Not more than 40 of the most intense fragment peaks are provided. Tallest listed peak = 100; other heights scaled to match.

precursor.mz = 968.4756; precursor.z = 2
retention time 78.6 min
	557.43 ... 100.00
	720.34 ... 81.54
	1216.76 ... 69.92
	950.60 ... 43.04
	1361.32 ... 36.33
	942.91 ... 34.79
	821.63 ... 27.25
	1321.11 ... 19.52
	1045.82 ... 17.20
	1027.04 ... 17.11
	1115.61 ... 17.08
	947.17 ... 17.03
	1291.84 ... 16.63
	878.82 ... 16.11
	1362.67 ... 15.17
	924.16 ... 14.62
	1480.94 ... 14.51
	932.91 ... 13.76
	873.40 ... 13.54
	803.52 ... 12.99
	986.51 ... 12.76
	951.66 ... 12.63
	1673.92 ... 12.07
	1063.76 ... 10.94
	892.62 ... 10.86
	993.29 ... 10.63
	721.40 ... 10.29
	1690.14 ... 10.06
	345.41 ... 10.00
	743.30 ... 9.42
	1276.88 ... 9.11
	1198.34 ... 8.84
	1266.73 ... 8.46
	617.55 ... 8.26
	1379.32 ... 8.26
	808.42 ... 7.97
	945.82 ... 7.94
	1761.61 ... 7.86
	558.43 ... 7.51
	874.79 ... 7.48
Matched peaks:
345.41 → y3
557.43 → y5
720.34 → y6
821.63 → y7
950.60 → y8
1063.76 → y9
1291.84 → y11
873.40 → b8
986.51 → b9
1115.61 → b10
1216.76 → b11
803.52 → y7-18
617.55 → a6
558.43 → y5 M+1
721.40 → y6 M+1
951.66 → y8 M+1
Suggested sequence: MVDDAIEVIETYPDVAR (99%)
Modified residues: none
Elemental formula: C84H134N20O30S
Intensity explained: 58%
Bonds covered: 7 of 16
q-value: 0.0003
Observed mass: 1934.937 Da

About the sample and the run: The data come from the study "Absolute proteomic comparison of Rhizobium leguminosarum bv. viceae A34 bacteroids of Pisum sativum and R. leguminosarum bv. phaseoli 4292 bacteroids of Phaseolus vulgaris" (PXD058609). The protease here was trypsin. MS instrument: LTQ Orbitrap | fragmentation: CID. Fragment tolerance: 0.5 m/z.